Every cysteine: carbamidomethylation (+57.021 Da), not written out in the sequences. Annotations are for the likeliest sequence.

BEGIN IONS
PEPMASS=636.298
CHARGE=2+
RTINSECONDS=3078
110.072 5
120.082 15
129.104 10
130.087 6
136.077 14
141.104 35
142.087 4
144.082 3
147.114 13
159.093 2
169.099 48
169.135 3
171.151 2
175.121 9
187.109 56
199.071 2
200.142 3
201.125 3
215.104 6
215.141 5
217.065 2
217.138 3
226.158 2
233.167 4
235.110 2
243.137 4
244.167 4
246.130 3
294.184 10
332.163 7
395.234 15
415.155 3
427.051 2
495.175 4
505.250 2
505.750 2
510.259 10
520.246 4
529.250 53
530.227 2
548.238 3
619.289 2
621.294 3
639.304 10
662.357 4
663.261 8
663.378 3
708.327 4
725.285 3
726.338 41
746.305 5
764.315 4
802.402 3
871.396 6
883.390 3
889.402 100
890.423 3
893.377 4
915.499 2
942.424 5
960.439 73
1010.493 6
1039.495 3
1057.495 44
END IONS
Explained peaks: 147.114 [y1 +K], 294.184 [y2 +F], 395.234 [y3 +T], 510.259 [y4 +D], 639.304 [y5 +Q[Deamidated]], 726.338 [y6 +S], 889.402 [y7 +Y], 960.439 [y8 +A], 1057.495 [y9 +P], 529.250 [y9^2+], 215.104 [b2 +DV], 129.104 [y1-H2O], 130.087 [y1-NH3], 621.294 [y5-H2O], 708.327 [y6-H2O], 871.396 [y7-H2O], 942.424 [y8-H2O], 520.246 [y9-H2O^2+], 187.109 [a2], 141.104 [internal PA-CO], 169.099 [internal PA], 235.110 [internal AY], 332.163 [internal PAY], 495.175 [internal YSQ[Deamidated]D], 548.238 [internal PAYSQ[Deamidated]], 120.082 [imm F], 136.077 [imm Y]
ID: DVPAYSQ[Deamidated]DTFK (99%)
Chemical formula: C57H82N12O21
Theoretical neutral mass: 1270.5717 Da
Share of listed intensity explained: 82%
Bonds covered: 9 of 10
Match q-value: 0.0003
From protein: Dolichyl-diphosphooligosaccharide--protein glycosyltransferase subunit 1 (RPN1, P04843)
Organism: Homo sapiens
Residues the ladder does not order: D1-V2

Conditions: The biological source of the sample is Homo sapiens. Recorded for this sample: strain: RKO; material: cell lysate; health: colorectal cancer; treatment: vehicle (DMSO). For digestion, trypsin was used. Instrument: Orbitrap Fusion Lumos, HCD.